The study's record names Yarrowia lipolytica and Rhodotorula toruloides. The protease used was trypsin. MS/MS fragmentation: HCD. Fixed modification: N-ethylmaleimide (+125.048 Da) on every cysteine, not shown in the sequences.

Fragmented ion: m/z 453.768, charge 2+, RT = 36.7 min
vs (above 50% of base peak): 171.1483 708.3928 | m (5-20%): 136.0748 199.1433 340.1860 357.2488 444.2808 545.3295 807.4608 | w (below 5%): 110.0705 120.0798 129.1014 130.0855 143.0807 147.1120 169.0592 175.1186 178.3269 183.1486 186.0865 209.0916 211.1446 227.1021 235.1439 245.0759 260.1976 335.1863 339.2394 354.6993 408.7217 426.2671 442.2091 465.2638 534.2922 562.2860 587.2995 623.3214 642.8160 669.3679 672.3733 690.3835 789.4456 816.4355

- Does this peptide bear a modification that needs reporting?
  None.

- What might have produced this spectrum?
  VVYTSPIK
Conf.: 0.99
Close rivals: n/a

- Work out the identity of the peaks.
  y1 (147.1120), y2 (260.1976), y3 (357.2488), y4 (444.2808), y5 (545.3295), y6 (708.3928), y6²⁺ (354.6993), y7 (807.4608), b2 (199.1433), y1-H2O (129.1014), y1-NH3 (130.0855), y3-H2O (339.2394), y4-H2O (426.2671), y6-H2O (690.3835), y7-H2O (789.4456), a2 (171.1483), internal PI-CO (183.1486), internal PI (211.1446), Y immonium (136.0748)

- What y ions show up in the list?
  y1, y2, y3, y4, y5, y6 and y7.

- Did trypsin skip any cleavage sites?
  None.

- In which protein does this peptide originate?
  ATP-dependent RNA helicase dob1 (Rt10032_c12g4806, A0A511KK88, Rhodotorula toruloides), residues 208 to 215 (other genes whose proteins hold it: 3).